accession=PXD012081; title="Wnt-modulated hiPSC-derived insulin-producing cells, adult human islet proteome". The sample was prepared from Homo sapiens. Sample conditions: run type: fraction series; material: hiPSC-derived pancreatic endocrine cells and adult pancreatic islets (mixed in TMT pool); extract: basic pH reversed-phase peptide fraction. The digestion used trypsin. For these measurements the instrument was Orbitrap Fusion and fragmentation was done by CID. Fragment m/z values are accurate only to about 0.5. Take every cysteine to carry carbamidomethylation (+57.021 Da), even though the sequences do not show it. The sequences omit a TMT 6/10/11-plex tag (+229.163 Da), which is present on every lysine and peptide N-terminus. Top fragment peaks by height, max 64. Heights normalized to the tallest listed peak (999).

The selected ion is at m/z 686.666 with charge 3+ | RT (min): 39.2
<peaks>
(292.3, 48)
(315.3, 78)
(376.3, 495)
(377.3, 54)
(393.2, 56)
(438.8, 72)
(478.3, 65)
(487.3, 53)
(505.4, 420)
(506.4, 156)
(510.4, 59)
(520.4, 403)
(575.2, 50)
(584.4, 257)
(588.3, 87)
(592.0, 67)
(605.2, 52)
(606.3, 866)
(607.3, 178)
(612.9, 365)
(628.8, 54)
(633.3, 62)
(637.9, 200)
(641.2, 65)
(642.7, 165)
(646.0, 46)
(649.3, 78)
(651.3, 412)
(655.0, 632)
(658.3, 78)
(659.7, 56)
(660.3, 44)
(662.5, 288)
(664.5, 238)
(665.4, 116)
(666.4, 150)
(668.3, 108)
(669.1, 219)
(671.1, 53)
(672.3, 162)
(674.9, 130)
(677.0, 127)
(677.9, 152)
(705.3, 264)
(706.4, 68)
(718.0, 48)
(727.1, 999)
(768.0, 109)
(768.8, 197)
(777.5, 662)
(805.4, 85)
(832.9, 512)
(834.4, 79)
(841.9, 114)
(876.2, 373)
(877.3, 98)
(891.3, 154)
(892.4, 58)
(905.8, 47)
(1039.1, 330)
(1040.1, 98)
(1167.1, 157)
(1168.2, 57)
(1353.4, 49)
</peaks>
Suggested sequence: CNADDAYQGEVTEK
How sure: confident
Formula: C80[13C]8H138N20[15N]2O32S; Calculated mass: 2056.9777 Da; Cleavages seen: 9 of 13; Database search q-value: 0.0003; From protein: Transmembrane protease serine 4 (TMPRSS4, Q9NRS4); Position in protein: 356-369; Species: Homo sapiens; Neutral mass: 2056.976 Da
Peak identities:
* 727.1 = b11²⁺
* 606.3 = y3
* 777.5 = b12²⁺
* 832.9 = b13-H2O²⁺
* 376.3 = y1
* 505.4 = y2
* 520.4 = b7²⁺
* 876.2 = b6
* 612.9 = b9²⁺
* 1039.1 = b7
* 705.3 = y4
* 584.4 = b8²⁺
* 607.3 = y3 13C
* 672.3 = b4-H2O
* 1167.1 = b8
* 506.4 = y2 13C
* 891.3 = y6
* 677.0 = b10²⁺
* 841.9 = b13²⁺
* 668.3 = b10-H2O²⁺
* 877.3 = b6 13C
* 1040.1 = b7 13C
* 588.3 = y3-H2O
* 805.4 = b5
* 834.4 = y5
* 706.4 = y4 13C
* 592.0 = y8²⁺
* 510.4 = y7²⁺
* 892.4 = y6 13C
* 1168.2 = b8 13C
* 377.3 = y1 13C
* 1353.4 = b10